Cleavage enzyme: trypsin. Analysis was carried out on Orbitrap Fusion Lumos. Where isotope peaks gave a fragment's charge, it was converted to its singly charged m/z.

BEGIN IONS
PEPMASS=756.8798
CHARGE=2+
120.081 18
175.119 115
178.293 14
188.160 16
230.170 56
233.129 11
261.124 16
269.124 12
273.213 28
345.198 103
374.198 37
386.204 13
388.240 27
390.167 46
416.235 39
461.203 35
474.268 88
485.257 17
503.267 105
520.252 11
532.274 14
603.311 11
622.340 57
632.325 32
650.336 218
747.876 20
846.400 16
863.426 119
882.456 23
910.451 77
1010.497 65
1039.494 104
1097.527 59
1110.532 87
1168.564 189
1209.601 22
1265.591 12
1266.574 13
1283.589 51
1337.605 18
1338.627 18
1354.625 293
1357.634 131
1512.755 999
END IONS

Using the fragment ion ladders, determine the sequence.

The 2+ precursor ion, m/z 756.8798, has neutral mass 1511.745 Da.

y ladder, read from the C-terminal end, beginning with water plus a proton (19.018):
y1 175.119: +156.101 = R
y? 474.268: +299.149 = a gap, perhaps L/I + W
y? 603.311: +129.043 = E
y? 863.426: +260.115 = a gap, perhaps L/I + M(+15.99), or P + Y
y? 1010.497: +147.071 = F
y? 1097.527: +87.030 = S
y? 1168.564: +71.037 = A
Last y ion to MH+: 344.19 = D with the terminal +229.16

The b ions, taken from the N-terminus, build up from a proton (1.007):
b1 345.198: +344.191 = D with the terminal +229.16
b2 416.235: +71.037 = A
b3 503.267: +87.032 = S
b4 650.336: +147.069 = F
b6 910.451: +260.115 = a gap, perhaps L/I + M(+15.99), or P + Y
b7 1039.494: +129.043 = E
b8 1110.532: +71.038 = A
b9 1209.601: +99.069 = V
Subtracting water and the last b ion from MH+: 285.14 = a gap, perhaps E + R, or V + W

Between the cleavages of b 1209.601 and y 175.119, by the precursor mass: 129.04 = E

The steps fix [TMT6plex]-DASF[260.115 Da]EAVER, where a mass stands for residues that they leave open.

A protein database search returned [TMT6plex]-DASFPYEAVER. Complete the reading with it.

The gap of 260.115 is PY, calculated 260.116.
Calculated mass 1511.746 Da; observed 1511.745 Da.

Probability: 0.99
Identified fragments:
  120.08 imm(F)
  175.12 y1+
  230.17 cleaved tag
  233.13 internal-PY-CO
  261.12 internal-PY
  345.20 b1+
  386.20 y3-NH3+
  388.24 a2+
  390.17 internal-PYE
  416.24 b2+
  461.20 internal-PYEA
  474.27 y4+
  485.26 b3-H2O+
  503.27 b3+
  603.31 y5+
  622.34 a4+
  632.33 b4-H2O+
  650.34 b4+
  747.88 prec-H2O++
  846.40 y7-NH3+
  863.43 y7+
  882.46 a6+
  910.45 b6+
  1010.50 y8+
  1039.49 b7+
  1097.53 y9+
  1110.53 b8+
  1168.56 y10+
  1209.60 b9+
  1512.76 prec+